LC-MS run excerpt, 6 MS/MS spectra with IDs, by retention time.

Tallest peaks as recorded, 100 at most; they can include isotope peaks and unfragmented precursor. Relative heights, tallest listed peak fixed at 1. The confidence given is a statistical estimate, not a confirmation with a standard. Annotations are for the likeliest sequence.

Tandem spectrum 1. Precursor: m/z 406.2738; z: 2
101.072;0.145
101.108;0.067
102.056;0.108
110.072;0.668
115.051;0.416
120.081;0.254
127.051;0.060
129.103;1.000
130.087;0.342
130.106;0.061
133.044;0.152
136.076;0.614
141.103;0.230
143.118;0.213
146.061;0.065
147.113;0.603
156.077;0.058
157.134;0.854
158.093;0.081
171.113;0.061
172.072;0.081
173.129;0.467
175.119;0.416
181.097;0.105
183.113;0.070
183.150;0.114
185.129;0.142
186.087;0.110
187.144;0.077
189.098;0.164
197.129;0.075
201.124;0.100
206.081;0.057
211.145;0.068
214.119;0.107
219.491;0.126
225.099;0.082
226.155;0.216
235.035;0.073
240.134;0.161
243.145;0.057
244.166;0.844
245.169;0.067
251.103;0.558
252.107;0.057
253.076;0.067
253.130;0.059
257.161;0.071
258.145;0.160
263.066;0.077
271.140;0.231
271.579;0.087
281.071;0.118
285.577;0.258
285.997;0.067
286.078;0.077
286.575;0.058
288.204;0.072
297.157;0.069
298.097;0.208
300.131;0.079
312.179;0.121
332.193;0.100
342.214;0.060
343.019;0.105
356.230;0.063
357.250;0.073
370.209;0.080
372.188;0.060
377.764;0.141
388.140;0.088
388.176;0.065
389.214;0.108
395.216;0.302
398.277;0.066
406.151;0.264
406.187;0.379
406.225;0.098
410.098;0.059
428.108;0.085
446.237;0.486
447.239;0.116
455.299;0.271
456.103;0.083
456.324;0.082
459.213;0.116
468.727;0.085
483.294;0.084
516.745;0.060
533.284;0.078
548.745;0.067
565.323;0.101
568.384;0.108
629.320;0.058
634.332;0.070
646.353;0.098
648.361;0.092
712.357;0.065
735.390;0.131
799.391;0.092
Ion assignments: 101.108 (immonium K), 129.103 (y1-H2O), 130.087 (y1-NH3), 130.106 (y1-H2O 13C), 147.113 (y1), 226.155 (y2-H2O), 243.145 (b2), 244.166 (y2), 245.169 (y2 13C), 356.230 (b3), 357.250 (y3), 455.299 (b4), 456.324 (y4), 568.384 (b5)
Assignment: NKIVIPK
Conf.: highly likely, 95%
Other contenders: -

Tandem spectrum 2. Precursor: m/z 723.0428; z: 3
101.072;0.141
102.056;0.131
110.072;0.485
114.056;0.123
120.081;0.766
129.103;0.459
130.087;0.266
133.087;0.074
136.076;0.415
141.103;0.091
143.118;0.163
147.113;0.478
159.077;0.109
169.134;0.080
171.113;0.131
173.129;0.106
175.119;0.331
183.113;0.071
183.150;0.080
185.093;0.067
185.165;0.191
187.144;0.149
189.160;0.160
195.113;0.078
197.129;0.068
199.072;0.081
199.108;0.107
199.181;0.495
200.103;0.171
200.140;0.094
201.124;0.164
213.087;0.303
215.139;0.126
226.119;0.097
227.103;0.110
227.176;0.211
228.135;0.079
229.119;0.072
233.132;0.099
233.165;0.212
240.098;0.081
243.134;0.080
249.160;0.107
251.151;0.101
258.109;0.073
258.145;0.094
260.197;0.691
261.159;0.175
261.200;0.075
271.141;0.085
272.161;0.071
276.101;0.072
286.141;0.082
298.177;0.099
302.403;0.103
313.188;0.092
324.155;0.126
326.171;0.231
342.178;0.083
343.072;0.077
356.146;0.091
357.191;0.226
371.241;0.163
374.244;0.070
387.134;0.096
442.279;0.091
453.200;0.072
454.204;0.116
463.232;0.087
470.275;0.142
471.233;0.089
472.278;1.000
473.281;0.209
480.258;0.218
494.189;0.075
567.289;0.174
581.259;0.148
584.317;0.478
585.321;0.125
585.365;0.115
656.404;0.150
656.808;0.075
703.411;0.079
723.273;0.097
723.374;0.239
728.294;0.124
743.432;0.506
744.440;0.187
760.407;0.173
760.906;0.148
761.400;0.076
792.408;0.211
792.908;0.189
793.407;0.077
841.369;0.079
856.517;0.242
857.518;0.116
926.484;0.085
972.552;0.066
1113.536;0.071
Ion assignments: 101.072 (immonium Q), 102.056 (immonium E), 129.103 (y1-H2O), 130.087 (y1-NH3), 147.113 (y1), 260.197 (y2), 261.200 (y2 13C), 272.161 (int ISA), 324.155 (int PPE), 326.171 (int LPD), 356.146 (int PEE), 357.191 (b2), 453.200 (int PPEE), 454.204 (b3-NH3), 470.275 (int K[+114.0429]NL), 471.233 (b3), 472.278 (y4), 473.281 (y4 13C), 567.289 (b4-NH3), 581.259 (int PPEEQ), 584.317 (b4), 585.321 (b4 13C), 585.365 (y5), 656.404 (y6), 728.294 (int PPEEQM[+15.9949]), 743.432 (y7), 744.440 (y7 13C), 760.407 (b6-H2O), 792.408 (y14++), 792.908 (y14++ 13C), 793.407 (y14++ 13C2), 856.517 (y8), 857.518 (y8 13C)
Assignment: NK[+114.0429]NLPPEEQM[+15.9949]ISALPDIK
Conf.: almost certain, 99%
Other contenders: -

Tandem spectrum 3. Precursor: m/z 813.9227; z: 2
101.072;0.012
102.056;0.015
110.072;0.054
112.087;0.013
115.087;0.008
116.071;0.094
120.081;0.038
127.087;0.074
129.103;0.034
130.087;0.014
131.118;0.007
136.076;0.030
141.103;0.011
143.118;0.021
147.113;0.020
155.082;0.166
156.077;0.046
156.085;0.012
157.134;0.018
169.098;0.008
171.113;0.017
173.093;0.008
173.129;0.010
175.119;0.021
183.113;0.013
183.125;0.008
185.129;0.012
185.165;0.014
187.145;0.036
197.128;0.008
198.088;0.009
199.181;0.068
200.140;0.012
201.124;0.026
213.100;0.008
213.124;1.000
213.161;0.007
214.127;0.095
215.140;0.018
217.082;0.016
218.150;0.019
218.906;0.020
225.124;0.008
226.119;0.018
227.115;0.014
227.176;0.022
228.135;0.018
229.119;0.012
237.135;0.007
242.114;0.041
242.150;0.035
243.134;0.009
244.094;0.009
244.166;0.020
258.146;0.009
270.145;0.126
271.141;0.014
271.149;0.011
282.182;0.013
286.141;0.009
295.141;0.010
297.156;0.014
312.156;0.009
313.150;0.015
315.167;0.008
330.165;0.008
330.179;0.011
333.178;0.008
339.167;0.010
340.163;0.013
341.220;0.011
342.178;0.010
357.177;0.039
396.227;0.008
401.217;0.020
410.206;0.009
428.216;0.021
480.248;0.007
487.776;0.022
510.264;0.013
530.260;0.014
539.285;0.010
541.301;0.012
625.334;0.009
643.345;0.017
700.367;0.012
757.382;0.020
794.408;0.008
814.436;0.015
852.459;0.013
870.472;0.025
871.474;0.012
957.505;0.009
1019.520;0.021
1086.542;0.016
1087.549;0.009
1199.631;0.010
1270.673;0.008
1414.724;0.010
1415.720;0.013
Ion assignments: 102.056 (immonium E), 116.071 (y1), 127.087 (int GP-CO), 143.118 (int LG-CO), 155.082 (int GP), 156.085 (int GP 13C), 157.134 (int LA-CO), 171.113 (int LG), 173.129 (int IS-CO), 183.113 (int IS-H2O), 185.129 (int LA), 201.124 (int IS), 213.124 (y2), 214.127 (y2 13C), 215.140 (int EL-CO), 217.082 (int SE), 225.124 (int EL-H2O), 228.135 (int LGG), 242.114 (int SGP), 243.134 (int EL), 258.146 (int GIS), 270.145 (y3), 271.149 (y3 13C), 312.156 (int ISE-H2O), 313.150 (b2-NH3), 315.167 (int GGIS), 330.165 (int ISE), 330.179 (b2), 339.167 (y4-H2O), 341.220 (int LGGI), 357.177 (y4), 401.217 (b3), 410.206 (y5-H2O), 428.216 (y5), 530.260 (b4), 541.301 (y6), 625.334 (b5-H2O), 643.345 (b5), 700.367 (b6), 757.382 (b7), 852.459 (b8-H2O), 870.472 (b8), 871.474 (b8 13C), 957.505 (b9), 1086.542 (b10), 1087.549 (b10 13C), 1199.631 (b11), 1270.673 (b12), 1414.724 (b14), 1415.720 (b14 13C)
Assignment: SK[+114.0429]AELGGISELASGPP
Conf.: almost certain, 99%
Other contenders: -

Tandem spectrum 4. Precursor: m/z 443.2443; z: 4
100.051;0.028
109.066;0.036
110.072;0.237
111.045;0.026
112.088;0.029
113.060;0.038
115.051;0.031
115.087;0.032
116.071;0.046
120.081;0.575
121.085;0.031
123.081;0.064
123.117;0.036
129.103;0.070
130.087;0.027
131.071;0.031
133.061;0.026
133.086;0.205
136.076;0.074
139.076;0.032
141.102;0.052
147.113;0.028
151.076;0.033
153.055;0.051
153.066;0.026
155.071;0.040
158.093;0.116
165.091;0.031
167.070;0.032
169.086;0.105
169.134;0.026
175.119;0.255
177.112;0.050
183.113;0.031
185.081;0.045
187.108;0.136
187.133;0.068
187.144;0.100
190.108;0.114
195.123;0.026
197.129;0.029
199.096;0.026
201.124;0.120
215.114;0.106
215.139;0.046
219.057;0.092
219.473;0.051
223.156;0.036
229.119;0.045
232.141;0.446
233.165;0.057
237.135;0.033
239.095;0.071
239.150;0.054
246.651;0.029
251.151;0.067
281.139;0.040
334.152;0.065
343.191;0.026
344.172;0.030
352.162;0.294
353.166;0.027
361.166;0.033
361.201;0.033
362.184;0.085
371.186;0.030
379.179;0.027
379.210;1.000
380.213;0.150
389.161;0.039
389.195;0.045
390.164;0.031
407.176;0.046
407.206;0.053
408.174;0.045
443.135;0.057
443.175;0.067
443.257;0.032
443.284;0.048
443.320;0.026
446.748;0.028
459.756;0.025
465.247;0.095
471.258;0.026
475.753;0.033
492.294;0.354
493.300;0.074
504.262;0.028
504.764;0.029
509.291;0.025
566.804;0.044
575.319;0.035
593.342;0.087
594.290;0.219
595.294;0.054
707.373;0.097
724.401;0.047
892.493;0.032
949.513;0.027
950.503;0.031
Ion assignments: 110.072 (immonium H), 112.088 (immonium R-NH3), 120.081 (immonium F), 121.085 (immonium F 13C), 158.093 (y1-NH3), 175.119 (y1), 187.108 (a2), 187.144 (int LT-CO), 190.108 (y3++), 197.129 (int LT-H2O), 201.124 (int DL-CO), 215.114 (y2-NH3), 215.139 (int LT), 223.156 (int HL-CO), 229.119 (int DL), 232.141 (y2), 237.135 (int VH), 246.651 (y4++), 251.151 (int HL), 334.152 (b3-H2O), 352.162 (b3), 353.166 (b3 13C), 361.201 (y3-H2O), 362.184 (y3-NH3), 379.210 (y3), 380.213 (y3 13C), 465.247 (b4), 471.258 (int LK[+114.0429]D), 492.294 (y4), 493.300 (y4 13C), 593.342 (y5), 594.290 (b5), 595.294 (b5 13C), 707.373 (b6), 949.513 (b7)
Assignment: DVHLELK[+114.0429]DLTLFGR
Conf.: almost certain, 99%
Other contenders: -

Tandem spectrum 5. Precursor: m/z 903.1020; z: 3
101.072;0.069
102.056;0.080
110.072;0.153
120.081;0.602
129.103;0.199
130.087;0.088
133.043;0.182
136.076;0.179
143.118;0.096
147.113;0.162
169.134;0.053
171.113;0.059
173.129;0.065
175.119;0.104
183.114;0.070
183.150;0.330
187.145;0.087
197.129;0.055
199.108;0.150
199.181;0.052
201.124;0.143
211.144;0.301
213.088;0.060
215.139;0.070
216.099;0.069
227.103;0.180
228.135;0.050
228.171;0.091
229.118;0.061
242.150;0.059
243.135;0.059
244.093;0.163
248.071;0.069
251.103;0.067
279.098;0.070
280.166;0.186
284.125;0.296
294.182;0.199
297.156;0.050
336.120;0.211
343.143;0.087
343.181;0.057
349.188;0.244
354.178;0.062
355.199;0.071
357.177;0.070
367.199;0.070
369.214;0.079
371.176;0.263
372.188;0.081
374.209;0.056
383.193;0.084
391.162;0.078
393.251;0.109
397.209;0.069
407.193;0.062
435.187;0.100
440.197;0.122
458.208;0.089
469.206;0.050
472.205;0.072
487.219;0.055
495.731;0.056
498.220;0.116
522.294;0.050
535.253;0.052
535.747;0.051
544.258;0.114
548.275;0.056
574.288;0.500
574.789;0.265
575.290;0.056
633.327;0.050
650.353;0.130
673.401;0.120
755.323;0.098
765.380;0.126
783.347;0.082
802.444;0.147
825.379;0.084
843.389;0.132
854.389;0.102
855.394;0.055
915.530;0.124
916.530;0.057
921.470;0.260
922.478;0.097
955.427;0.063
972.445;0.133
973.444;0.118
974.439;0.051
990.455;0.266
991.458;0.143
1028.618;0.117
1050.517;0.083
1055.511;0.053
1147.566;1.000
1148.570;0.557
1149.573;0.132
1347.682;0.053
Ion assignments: 101.072 (immonium Q), 102.056 (a1), 120.081 (immonium F), 129.103 (y1-H2O), 130.087 (y1-NH3), 133.043 (immonium C(cam)), 147.113 (y1), 197.129 (y3++), 284.125 (int PEG), 294.182 (y2), 354.178 (b2-H2O), 357.177 (int INE), 371.176 (int PLC[+57.0215]), 372.188 (b2), 383.193 (y6++), 391.162 (int NEF), 393.251 (y3), 397.209 (int LPEG), 458.208 (int PLC[+57.0215]S), 469.206 (b3-H2O), 472.205 (int DINE), 487.219 (b3), 495.731 (b7++), 498.220 (int PEGVD), 522.294 (y4), 535.253 (b8-H2O++), 535.747 (b8-NH3++), 544.258 (b8++), 574.288 (y10++), 574.789 (y10++ 13C), 575.290 (y10++ 13C2), 633.327 (y5-NH3), 650.353 (y5), 765.380 (y6), 825.379 (b6-H2O), 843.389 (b6), 921.470 (y8), 922.478 (y8 13C), 972.445 (b7-H2O), 973.444 (b7-H2O 13C), 974.439 (b7-H2O 13C2), 990.455 (b7), 991.458 (b7 13C), 1050.517 (y9), 1147.566 (y10), 1148.570 (y10 13C), 1149.573 (y10 13C2), 1347.682 (y12)
Assignment: EK[+114.0429]DINEFPLC[+57.0215]SLPEGVDQEVFK
Conf.: almost certain, 99%
Other contenders: -

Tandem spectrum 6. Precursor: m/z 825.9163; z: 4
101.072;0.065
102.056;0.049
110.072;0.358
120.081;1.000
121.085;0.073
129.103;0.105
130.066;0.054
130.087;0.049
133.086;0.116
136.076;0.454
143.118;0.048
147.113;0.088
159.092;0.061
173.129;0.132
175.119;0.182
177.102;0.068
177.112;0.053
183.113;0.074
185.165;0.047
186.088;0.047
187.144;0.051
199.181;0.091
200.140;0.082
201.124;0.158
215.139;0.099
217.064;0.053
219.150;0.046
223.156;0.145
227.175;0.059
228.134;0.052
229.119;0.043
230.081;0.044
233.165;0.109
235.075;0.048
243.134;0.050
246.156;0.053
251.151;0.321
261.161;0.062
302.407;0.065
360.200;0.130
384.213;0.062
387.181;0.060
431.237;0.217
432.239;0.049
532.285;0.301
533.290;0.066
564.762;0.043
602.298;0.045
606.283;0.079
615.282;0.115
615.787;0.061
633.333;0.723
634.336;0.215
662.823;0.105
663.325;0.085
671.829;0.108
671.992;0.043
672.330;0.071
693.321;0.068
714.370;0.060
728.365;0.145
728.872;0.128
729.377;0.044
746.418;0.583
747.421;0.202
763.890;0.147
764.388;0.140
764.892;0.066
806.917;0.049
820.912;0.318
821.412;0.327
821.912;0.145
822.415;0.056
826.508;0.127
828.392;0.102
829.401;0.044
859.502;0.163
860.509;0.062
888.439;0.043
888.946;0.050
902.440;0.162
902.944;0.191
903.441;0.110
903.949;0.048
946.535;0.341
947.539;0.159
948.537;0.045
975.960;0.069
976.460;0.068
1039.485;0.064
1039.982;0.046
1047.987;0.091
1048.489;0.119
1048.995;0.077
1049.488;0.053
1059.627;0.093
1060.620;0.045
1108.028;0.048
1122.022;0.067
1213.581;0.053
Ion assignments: 110.072 (immonium H), 120.081 (immonium F), 121.085 (immonium F 13C), 136.076 (immonium Y), 173.129 (int LS-CO), 175.119 (y1), 183.113 (int LS-H2O), 186.088 (int AN), 187.144 (int LT-CO), 199.181 (int LI-CO), 201.124 (int LS), 215.139 (int LT), 217.064 (int M[+15.9949]S-H2O), 223.156 (a2), 227.175 (int LI), 229.119 (int ID), 233.165 (int FL-CO), 235.075 (int M[+15.9949]S), 246.156 (y2), 251.151 (b2), 261.161 (int FL), 360.200 (y3), 431.237 (y4), 432.239 (y4 13C), 532.285 (y5), 533.290 (y5 13C), 564.762 (b9++), 606.283 (b10-H2O++), 615.282 (b10++), 615.787 (b10++ 13C), 633.333 (y6), 634.336 (y6 13C), 662.823 (b11-H2O++), 663.325 (b11-H2O++ 13C), 671.829 (b11++), 672.330 (b11++ 13C), 728.365 (b12++), 728.872 (b12++ 13C), 729.377 (b12++ 13C2), 746.418 (y7), 747.421 (y7 13C), 763.890 (b13++), 764.388 (b13++ 13C), 764.892 (b13++ 13C2), 820.912 (b14++), 821.412 (b14++ 13C), 821.912 (b14++ 13C2), 822.415 (b14++ 13C3), 828.392 (b7), 829.401 (b7 13C), 859.502 (y8), 860.509 (y8 13C), 902.440 (b15++), 902.944 (b15++ 13C), 903.441 (b15++ 13C2), 903.949 (b15++ 13C3), 946.535 (y9), 947.539 (y9 13C), 948.537 (y9 13C2), 975.960 (b16++), 976.460 (b16++ 13C), 1047.987 (b18++), 1048.489 (b18++ 13C), 1048.995 (b18++ 13C2), 1049.488 (b18++ 13C3), 1059.627 (y10)
Assignment: HLTM[+15.9949]TIDYHTLIANYM[+15.9949]SGFLSLLTTANAR
Conf.: almost certain, 99%
Other contenders: -

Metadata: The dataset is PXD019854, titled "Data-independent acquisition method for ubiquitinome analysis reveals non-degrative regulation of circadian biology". The sample was sourced from Homo sapiens. Lysis in SDC buffer, reduction/alkylation, trypsin/LysC digestion; basic reversed-phase fractionation into 96 fractions concatenated into pools; K-ε-GG antibody diGly enrichment; nanoLC (50 cm C18) on Q Exactive HF-X, DDA Top12 HCD for library. Sample details: strain: U2OS; material: cells; treatment: MG132 (proteasome inhibitor); dose: 10 µM; time: 4 h; medium: DMEM with 10% fetal bovine serum; extract: diGly (K-ε-GG) antibody enrichment; fraction: pool P1. The peptides result from digestion with trypsin. Fragmentation technique: HCD.